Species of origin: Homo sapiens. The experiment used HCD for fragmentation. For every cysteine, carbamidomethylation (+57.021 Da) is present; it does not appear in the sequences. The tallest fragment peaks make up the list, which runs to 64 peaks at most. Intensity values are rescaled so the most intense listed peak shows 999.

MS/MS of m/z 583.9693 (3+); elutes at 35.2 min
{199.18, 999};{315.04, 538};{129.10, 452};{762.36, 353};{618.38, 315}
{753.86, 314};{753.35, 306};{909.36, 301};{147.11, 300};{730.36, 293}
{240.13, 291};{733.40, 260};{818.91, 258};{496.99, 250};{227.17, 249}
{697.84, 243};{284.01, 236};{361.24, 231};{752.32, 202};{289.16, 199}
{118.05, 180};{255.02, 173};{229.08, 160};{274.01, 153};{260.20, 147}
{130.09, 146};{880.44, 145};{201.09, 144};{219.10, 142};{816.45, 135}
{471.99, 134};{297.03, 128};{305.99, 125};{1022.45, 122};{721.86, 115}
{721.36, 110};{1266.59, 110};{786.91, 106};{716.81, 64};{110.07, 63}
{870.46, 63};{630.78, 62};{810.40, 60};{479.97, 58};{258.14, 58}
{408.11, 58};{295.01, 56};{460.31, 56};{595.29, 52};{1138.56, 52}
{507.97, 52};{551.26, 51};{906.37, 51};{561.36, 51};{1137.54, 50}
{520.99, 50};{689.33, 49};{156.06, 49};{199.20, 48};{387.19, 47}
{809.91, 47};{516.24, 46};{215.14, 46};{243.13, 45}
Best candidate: LLEKEEQM(ox)DGTVTLK
P(correct): 99%
PTMs: oxidation on M8
Elemental formula: C74H128N18O28S
Error: -0.3 ppm
Bond coverage: 13 of 14
From protein: DNA damage-binding protein 1 (DDB1, Q16531)
Assignments:
129.10	y1-H2O
130.09	y1-NH3
147.11	y1
199.18	a2
215.14	internal TL
227.17	b2
240.13	internal EK-H2O
243.13	internal LE
258.14	internal EK
260.20	y2
361.24	y3
387.19	internal EKE
460.31	y4
561.36	y5
618.38	y6
689.33	y12-NH3^2
697.84	y12^2
730.36	y13-CH4SO^2
733.40	y7
753.35	y13-H2O^2
753.86	y13-NH3^2
762.36	y13^2
786.91	y14-CH4SO^2
810.40	y14-NH3^2
818.91	y14^2
870.46	b7
880.44	y8
1137.54	y10
1266.59	y11